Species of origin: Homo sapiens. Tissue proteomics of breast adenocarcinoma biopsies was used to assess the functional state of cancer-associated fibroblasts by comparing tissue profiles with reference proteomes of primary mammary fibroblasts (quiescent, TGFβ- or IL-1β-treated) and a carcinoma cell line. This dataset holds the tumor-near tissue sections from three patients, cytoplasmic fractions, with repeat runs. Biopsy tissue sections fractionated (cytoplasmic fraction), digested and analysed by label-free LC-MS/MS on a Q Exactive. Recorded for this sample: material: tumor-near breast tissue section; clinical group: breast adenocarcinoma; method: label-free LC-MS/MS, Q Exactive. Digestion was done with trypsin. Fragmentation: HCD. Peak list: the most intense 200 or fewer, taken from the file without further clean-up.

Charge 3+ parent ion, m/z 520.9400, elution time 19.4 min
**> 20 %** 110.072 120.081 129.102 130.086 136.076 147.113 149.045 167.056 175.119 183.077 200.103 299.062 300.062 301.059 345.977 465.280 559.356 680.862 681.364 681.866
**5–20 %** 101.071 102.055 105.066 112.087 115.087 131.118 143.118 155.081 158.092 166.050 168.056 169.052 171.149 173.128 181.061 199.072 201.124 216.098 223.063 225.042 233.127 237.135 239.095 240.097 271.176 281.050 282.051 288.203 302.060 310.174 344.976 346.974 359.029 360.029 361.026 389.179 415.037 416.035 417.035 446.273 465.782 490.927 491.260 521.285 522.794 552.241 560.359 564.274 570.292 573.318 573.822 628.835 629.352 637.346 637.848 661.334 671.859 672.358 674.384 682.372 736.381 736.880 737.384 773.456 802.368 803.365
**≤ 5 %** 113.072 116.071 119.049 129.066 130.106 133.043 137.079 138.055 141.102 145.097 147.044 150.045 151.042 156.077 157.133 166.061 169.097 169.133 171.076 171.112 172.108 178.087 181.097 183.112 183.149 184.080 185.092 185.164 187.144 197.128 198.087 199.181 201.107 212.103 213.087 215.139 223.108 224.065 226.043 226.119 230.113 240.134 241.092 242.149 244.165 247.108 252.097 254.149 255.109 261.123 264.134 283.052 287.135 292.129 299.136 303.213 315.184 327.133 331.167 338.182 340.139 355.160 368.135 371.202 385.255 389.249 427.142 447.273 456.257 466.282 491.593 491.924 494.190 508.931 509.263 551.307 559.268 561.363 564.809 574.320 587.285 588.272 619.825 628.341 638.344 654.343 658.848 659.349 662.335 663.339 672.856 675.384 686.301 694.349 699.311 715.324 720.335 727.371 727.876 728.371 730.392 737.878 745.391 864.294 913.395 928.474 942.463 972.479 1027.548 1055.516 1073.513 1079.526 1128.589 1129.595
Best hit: AQSQTDRVDLGTLR picked at isotope +1
ID confidence: strong
Modifications: none
Monoisotopic mass: 1558.8063 Da
Bonds covered: 12 of 13
Source protein: HLA class I histocompatibility antigen, A alpha chain (HLA-A, P04439)
Protein positions: 93-106
Explained peaks:
101.071 → Q immonium
112.087 → R-NH3 immonium
158.092 → y1-NH3
172.108 → a2
175.119 → y1
183.077 → b2-NH3
184.080 → b2-NH3 isotope
200.103 → b2
201.107 → b2 isotope
271.176 → y2-NH3
287.135 → b3
288.203 → y2
371.202 → internal DRV
389.249 → y3
446.273 → y4
447.273 → y4 isotope
465.280 → y8++
465.782 → y8++ isotope
466.282 → y8++ 2nd isotope
522.794 → y9++
559.356 → y5
560.359 → y5 isotope
561.363 → y5 2nd isotope
564.809 → y10-NH3++
573.318 → y10++
573.822 → y10++ isotope
574.320 → y10++ 2nd isotope
628.341 → y11-H2O++
628.835 → y11-NH3++
637.346 → y11++
637.848 → y11++ isotope
638.344 → y11++ 2nd isotope
671.859 → y12-H2O++
672.358 → y12-H2O++ isotope
672.856 → y12-H2O++ 2nd isotope
674.384 → y6
675.384 → y6 isotope
680.862 → y12++
681.364 → y12++ isotope
681.866 → y12++ 2nd isotope
682.372 → y12++ 3rd isotope
736.381 → y13-NH3++
736.880 → y13-NH3++ isotope
737.384 → y13-NH3++ 2nd isotope
773.456 → y7
1027.548 → y9-NH3